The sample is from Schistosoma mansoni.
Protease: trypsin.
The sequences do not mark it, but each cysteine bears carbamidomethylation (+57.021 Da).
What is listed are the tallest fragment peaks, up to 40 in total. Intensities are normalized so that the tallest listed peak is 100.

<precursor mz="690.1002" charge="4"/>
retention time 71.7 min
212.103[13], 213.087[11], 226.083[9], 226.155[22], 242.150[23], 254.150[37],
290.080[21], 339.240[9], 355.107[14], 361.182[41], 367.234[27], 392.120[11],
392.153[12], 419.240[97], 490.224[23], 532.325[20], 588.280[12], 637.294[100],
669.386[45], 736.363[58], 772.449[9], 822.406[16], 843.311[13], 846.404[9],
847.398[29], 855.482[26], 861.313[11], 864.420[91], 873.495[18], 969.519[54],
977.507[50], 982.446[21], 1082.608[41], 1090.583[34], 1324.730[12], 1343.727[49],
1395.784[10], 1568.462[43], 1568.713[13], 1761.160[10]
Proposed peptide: QTCESWSLQELANKLNSVHIPFR, probability 90%
Molecular formula: C121H189N35O37S
Precursor error: +0.5 ppm
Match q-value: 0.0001
Order not fixed by the main ion series: Q1-L11, A12-K14, S17-V18, P21-R23
Fragment annotation: b2-H2O+ 212.10, b2-NH3+ 213.09, y3+ 419.24, y4+ 532.33, y5+ 669.39, y7+ 855.48, b7-H2O+ 861.31, y8+ 969.52, y9+ 1082.61, y12+ 1395.78